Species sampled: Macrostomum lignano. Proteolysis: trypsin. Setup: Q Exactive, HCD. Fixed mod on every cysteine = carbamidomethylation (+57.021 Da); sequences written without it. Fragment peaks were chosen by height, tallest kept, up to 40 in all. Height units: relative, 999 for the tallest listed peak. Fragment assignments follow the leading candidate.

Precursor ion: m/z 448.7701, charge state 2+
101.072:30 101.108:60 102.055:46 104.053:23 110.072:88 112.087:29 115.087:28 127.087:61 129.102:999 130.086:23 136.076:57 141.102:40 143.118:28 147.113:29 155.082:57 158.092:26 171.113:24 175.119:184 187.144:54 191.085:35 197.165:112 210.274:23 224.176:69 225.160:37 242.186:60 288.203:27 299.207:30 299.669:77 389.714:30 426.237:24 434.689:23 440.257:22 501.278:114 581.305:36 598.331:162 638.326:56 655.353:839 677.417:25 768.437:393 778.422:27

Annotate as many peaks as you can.
| m/z | ion |
|---|---|
| 175.119 | y1 |
| 501.278 | y4 |
| 598.331 | y5 |
| 299.669 | y5 2+ |
| 655.353 | y6 |
| 768.437 | y7 |
| 242.186 | b2 |
| 299.207 | b3 |
| 158.092 | y1-NH3 |
| 581.305 | y5-NH3 |
| 638.326 | y6-NH3 |
| 224.176 | b2-H2O |
| 225.160 | b2-NH3 |
| 101.108 | a1 |
| 440.257 | precursor-NH3 2+ |
| 127.087 | GP-CO internal |
| 143.118 | LG-CO internal |
| 155.082 | GP internal |
| 171.113 | LG internal |
| 101.072 | imm. Q |
| 112.087 | imm. R-NH3 |

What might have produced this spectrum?
KLGPPTQR
How sure: high

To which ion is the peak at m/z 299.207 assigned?
m/z 299.207 is identified as b3, representing the first 3 residues (KLG), charge 1+.

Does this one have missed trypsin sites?
Missed after K1; count 1.

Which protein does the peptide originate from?
Protein disulfide-isomerase (A0A1I8HRX2), residues 131 to 138; the same sequence is also encoded elsewhere (other genes: 1).